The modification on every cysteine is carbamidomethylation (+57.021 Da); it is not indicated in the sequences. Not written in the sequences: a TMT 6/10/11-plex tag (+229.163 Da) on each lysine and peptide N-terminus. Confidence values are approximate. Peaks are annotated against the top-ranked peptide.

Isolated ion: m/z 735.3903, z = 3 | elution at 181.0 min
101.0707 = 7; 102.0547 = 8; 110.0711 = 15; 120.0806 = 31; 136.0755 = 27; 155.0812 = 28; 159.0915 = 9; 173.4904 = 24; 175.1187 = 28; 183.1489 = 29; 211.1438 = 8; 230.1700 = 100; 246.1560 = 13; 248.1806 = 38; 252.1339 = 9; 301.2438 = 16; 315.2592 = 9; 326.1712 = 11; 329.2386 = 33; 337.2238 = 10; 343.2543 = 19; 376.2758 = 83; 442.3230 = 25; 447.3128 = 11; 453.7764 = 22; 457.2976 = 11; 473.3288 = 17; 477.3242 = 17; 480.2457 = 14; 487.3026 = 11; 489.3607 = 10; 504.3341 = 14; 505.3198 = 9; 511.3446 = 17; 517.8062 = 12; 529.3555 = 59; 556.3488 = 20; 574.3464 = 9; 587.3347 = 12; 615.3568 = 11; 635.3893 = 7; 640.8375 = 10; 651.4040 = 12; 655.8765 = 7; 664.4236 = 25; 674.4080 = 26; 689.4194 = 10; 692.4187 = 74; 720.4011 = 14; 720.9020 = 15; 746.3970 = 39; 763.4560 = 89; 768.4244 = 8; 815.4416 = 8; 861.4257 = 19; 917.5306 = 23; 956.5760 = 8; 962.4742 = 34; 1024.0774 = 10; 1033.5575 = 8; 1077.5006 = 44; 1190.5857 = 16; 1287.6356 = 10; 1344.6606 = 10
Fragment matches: immonium Q (101.0707), immonium Y (136.0755), int. PG (155.0812), y(1) (175.1187), int. PL-CO (183.1489), int. PL (211.1438), tag ion (230.1700), y(2) (246.1560), int. PGP (252.1339), a(1) (301.2438), int. PLD (326.1712), b(1) (329.2386), b(2) (442.3230), int. PGPLD (480.2457), y(4) (487.3026), b(3)-H2O (511.3446), b(3) (529.3555), y(5) (615.3568), a(4) (664.4236), b(4)-H2O (674.4080), b(4) (692.4187), y(6) (746.3970), b(5) (763.4560), y(7) (861.4257), b(7) (917.5306), y(8) (962.4742), y(9) (1077.5006), y(10) (1190.5857), y(11) (1287.6356), y(12) (1344.6606)
Likeliest peptide: VLSYAPGPLDTDMQQIAR (99%)
Elemental formula: C94[13C]4H159N24[15N]O30S
Theoretical neutral mass: 2203.1510 Da
Precursor error: -0.9 ppm
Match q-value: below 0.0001
Observed mass: 2203.149 Da
Order not shown by the fragments: Q15-I16

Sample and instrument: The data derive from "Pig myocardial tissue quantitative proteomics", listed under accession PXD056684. This one is from Sus scrofa domesticus. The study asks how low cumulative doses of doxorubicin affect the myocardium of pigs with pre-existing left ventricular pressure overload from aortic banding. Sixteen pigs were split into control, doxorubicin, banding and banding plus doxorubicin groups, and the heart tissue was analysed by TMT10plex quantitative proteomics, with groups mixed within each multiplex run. Experimental condition: strain: Large White; material: myocardial tissue. The peptides come from proteins digested with trypsin. These are HCD spectra acquired on Orbitrap Fusion.